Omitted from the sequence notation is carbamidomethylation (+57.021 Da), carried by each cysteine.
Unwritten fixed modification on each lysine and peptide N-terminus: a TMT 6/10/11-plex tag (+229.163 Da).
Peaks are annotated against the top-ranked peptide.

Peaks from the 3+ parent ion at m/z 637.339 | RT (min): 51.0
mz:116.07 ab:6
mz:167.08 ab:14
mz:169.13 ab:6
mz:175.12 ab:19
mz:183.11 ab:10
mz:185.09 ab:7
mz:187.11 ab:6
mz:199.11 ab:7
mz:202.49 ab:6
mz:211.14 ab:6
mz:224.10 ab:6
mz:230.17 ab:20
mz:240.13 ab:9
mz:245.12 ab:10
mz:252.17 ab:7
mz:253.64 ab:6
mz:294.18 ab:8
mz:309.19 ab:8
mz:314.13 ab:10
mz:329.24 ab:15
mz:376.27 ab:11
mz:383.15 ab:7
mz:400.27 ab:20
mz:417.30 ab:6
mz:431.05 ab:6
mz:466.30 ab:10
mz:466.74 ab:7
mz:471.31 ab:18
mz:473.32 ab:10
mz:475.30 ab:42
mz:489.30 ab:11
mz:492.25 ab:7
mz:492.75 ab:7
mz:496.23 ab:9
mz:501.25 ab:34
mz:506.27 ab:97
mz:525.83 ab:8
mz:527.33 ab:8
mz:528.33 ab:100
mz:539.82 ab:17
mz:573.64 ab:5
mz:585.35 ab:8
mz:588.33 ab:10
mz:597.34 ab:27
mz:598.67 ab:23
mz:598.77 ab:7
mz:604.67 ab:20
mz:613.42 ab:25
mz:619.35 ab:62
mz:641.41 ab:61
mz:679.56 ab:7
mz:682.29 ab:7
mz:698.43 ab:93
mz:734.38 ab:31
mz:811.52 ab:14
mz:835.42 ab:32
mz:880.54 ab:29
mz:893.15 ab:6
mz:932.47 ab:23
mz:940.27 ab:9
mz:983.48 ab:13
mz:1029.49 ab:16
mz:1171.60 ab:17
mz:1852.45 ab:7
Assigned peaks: 175.12 -> y1, 506.27 -> y4, 253.64 -> y4^2+, 619.35 -> y5, 734.38 -> y6, 835.42 -> y7, 932.47 -> y8, 466.74 -> y8^2+, 329.24 -> b1, 400.27 -> b2, 471.31 -> b3, 528.33 -> b4, 641.41 -> b5, 698.43 -> b6, 811.52 -> b7, 245.12 -> y2-NH3, 501.25 -> y9-H3PO4^2+, 1171.60 -> y11-H3PO4, 880.54 -> b8-H3PO4, 613.42 -> a5, 604.67 -> p-H3PO4^3+, 199.11 -> internal PT, 211.14 -> internal LP, 314.13 -> internal PTD, 230.17 -> whole tag
Peptide: VAAGLGLS(ph)PTDLPFSR
Conf.: secure
Other possibilities: -
Modifications: phosphorylation on S8
Chemical formula: C80[13C]4H138N20[15N]O27P
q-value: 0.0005
Taxon: Danio rerio
Residues the ladder does not order: P13-S15

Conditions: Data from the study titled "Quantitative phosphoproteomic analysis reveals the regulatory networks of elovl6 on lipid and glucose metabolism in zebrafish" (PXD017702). Sample from Danio rerio. Sample details: material: liver; extract: IMAC phosphopeptide enrichment; tmt mix: wild type and elovl6 knockout livers. Digestion: trypsin. MS/MS on Q Exactive Plus, fragmentation by HCD.